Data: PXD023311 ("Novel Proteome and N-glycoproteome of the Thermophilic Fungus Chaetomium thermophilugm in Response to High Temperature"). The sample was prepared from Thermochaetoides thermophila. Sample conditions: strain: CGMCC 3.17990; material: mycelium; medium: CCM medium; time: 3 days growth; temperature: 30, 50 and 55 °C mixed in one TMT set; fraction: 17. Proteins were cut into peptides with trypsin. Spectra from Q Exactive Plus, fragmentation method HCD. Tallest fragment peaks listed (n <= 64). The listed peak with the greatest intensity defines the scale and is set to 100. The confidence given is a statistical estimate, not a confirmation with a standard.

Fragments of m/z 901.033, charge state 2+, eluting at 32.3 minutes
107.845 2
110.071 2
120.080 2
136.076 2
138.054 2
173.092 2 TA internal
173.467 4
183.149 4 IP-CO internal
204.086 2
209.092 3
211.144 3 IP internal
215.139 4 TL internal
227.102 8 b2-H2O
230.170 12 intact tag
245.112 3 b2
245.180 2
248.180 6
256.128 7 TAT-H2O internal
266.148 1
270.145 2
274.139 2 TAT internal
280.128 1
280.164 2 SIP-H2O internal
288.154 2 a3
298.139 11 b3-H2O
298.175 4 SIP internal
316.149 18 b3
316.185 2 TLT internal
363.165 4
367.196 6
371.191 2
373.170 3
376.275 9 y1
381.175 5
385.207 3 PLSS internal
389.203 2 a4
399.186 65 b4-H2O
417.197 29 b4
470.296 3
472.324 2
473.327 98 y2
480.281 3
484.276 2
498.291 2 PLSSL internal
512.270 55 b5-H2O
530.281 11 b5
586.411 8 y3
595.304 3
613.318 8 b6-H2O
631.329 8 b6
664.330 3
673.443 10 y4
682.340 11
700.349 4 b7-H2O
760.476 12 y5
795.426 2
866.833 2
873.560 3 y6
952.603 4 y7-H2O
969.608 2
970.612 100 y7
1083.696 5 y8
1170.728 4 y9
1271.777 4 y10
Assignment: [Acetyl]-TTATLTSIPLSSLPK[TMT6plex] [90%]
Mods: acetylation on the N-terminus and a TMT 6/10/11-plex tag on K15
Bonds covered: 13 of 14
Precursor neutral mass: 1800.051 Da